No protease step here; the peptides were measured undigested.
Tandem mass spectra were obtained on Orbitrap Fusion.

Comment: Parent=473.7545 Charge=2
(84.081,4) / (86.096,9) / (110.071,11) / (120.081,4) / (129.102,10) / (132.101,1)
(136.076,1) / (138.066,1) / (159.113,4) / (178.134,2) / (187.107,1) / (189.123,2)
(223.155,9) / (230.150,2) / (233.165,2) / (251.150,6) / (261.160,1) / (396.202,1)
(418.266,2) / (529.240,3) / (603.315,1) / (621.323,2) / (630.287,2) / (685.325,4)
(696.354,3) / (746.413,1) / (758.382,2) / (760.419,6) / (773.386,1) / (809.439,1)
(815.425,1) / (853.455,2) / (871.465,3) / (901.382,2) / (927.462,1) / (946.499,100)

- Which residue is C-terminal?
  Glycine (G).

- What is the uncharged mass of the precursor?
  945.494 Da, where the mass equals 2 times (m/z − 1.00728).

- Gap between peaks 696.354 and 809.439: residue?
  They sit 113.085 apart, and that matches leucine or isoleucine (L/I) (residue mass 113.084).

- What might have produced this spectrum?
  1. HIYDTKLG 99%

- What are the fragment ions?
  y2	189.12
y4	418.27
y6	696.35
y7	809.44
b2	251.15
b4	529.24
b5	630.29
b6	758.38
b7	871.47
b3-H2O	396.20
b7-H2O	853.46
a2	223.16
parent	946.50
imm. K-NH3	84.08
imm. L/I	86.10
imm. H	110.07
imm. Y	136.08

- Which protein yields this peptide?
  Calponin-2 (CNN2, Q99439), residues 229 to 236.

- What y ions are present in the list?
  y2, y4, y6 and y7.

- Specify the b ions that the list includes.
  b2, b4, b5, b6 and b7.

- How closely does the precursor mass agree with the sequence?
  The computed m/z is 473.7533; the error is therefore +2.6 ppm.